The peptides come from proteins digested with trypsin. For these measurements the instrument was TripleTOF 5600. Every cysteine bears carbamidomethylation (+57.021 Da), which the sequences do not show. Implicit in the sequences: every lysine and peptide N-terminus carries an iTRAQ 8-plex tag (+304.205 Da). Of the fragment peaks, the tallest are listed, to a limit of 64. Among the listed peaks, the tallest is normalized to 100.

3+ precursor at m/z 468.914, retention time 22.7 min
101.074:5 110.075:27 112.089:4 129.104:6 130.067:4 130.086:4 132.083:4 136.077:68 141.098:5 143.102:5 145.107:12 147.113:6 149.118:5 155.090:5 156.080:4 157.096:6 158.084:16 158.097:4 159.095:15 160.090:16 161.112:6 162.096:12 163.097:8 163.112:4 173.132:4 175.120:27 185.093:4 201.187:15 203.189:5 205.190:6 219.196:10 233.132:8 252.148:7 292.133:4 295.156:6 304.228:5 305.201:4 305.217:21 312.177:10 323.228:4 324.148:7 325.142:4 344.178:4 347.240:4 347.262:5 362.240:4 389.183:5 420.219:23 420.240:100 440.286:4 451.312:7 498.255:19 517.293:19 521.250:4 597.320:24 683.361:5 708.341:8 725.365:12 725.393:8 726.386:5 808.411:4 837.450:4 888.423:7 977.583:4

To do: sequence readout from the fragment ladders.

Precursor: m/z 468.914; charge: 3+; neutral mass: 1403.720 Da.

y series | from C-terminus | start H2O + H+ (19.018):
y1 175.120: +156.102 = R
y2 312.177: +137.057 = H
y3 498.255: +186.078 = W
y4 597.320: +99.065 = V
y5 725.393: +128.073 = Q
Delta (MH+ - last y): 679.33 = an unassigned stretch

b series, N-terminal end first, starting from the mass of a proton (1.007):
b1 420.240: +419.233 = D with the terminal +304.21
b2 517.293: +97.053 = P
b4 808.411: +291.118 = tentatively Q + Y, order unknown

Joining the ladders at b 517.293 and y 725.393: 163.05 = Y

The spectrum is assigned to DPYQVWHR, calculated mass 1403.725 Da.

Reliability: secure
Fragment assignments: b1 (420.240) | immonium Y (136.077) | y1 (175.120) | y4 (597.320) | y3 (498.255) | b2 (517.293) | y2 (312.177) | y5 (725.393) | y2-NH3 (295.156) | internal PYQ (389.183) | b4 (808.411)